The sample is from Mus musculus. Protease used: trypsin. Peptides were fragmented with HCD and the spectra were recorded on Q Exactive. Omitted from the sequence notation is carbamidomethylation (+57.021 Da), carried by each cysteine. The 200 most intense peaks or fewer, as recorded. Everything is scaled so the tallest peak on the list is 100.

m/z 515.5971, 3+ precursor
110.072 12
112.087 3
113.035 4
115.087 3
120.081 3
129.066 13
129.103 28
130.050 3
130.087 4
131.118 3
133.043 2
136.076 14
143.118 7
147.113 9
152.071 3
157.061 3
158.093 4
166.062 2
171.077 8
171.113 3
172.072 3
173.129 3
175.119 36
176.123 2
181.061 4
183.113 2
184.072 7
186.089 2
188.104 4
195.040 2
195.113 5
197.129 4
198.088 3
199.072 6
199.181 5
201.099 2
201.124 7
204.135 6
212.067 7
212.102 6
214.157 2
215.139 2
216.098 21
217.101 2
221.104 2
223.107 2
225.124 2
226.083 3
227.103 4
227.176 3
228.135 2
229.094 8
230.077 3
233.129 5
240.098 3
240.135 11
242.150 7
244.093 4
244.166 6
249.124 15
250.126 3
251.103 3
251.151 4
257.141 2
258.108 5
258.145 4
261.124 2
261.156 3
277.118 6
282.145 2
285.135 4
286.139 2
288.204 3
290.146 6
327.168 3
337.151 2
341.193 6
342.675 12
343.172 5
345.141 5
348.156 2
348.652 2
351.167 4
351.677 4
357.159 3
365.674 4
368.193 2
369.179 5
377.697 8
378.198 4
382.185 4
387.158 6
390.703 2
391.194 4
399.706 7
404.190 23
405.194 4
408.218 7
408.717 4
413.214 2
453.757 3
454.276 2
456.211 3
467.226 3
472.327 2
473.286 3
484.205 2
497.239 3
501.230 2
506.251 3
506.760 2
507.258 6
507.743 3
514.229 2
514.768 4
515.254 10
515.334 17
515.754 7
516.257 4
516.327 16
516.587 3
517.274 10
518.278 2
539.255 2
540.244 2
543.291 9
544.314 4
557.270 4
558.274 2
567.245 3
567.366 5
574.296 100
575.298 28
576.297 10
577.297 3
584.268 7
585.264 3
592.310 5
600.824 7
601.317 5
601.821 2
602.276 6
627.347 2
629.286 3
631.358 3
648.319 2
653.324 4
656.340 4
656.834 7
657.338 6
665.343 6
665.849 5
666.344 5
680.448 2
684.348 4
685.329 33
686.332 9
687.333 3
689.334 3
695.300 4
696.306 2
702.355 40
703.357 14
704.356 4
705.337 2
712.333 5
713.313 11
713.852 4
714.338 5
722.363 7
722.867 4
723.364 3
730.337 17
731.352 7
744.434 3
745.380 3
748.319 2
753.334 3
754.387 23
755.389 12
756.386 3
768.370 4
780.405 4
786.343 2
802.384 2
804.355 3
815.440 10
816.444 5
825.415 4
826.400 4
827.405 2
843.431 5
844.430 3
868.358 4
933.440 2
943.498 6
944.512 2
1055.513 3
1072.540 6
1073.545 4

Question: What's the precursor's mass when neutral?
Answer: In daltons, 1543.769, from (m/z − 1.00728) × 3.

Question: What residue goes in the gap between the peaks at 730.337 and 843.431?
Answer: The gap comes to 113.094. The residue that fits is leucine or isoleucine (L/I), residue mass 113.084.

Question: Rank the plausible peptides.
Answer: TNEKEQLQGLNDR (prob. 0.99)

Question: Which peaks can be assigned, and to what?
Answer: 112.087 = Imm-R-NH3 | 143.118 = GL-CO internal | 158.093 = y1-NH3 | 171.113 = GL internal | 175.119 = y1 | 176.123 = y1 isotope | 186.089 = QG internal | 188.104 = a2 | 198.088 = b2-H2O | 199.072 = b2-NH3 | 214.157 = QL-CO internal | 216.098 = b2 | 217.101 = b2 isotope | 226.083 = NE-H2O internal | 228.135 = LN internal | 230.077 = ND internal | 240.098 = EQ-H2O internal | 240.135 = EK-H2O internal | 242.150 = QL internal | 244.093 = NE internal | 258.108 = EQ internal | 258.145 = EK internal | 290.146 = y2 | 342.675 = y6-H2O^2 | 345.141 = b3 | 351.677 = y6^2 | 357.159 = b6-NH3^2 | 365.674 = b6^2 | 399.706 = y7-NH3^2 | 404.190 = y3 | 405.194 = y3 isotope | 413.214 = b7-H2O^2 | 456.211 = b4-NH3 | 501.230 = NEKE internal | 517.274 = y4 | 518.278 = y4 isotope | 557.270 = y5-NH3 | 558.274 = y5-NH3 isotope | 574.296 = y5 | 575.298 = y5 isotope | 576.297 = y5 2nd isotope | 577.297 = y5 3rd isotope | 584.268 = b5-H2O | 592.310 = y10-NH3^2 | 600.824 = y10^2 | 602.276 = b5 | 656.340 = y11-H2O^2 | 656.834 = y11-NH3^2 | 657.338 = y11-NH3^2 isotope | 665.343 = y11^2 | 665.849 = y11^2 isotope | 666.344 = y11^2 2nd isotope | 684.348 = y6-H2O | 685.329 = y6-NH3 | 686.332 = y6-NH3 isotope | 687.333 = y6-NH3 2nd isotope | 702.355 = y6 | 703.357 = y6 isotope | 704.356 = y6 2nd isotope | 712.333 = b6-H2O | 713.313 = b6-NH3 | 713.852 = y12-NH3^2 | 722.363 = y12^2 | 722.867 = y12^2 isotope | 723.364 = y12^2 2nd isotope | 730.337 = b6 | 815.440 = y7 | 816.444 = y7 isotope | 825.415 = b7-H2O | 826.400 = b7-NH3 | 827.405 = b7-NH3 isotope | 843.431 = b7 | 844.430 = b7 isotope | 943.498 = y8 | 1055.513 = y9-NH3 | 1072.540 = y9 | 1073.545 = y9 isotope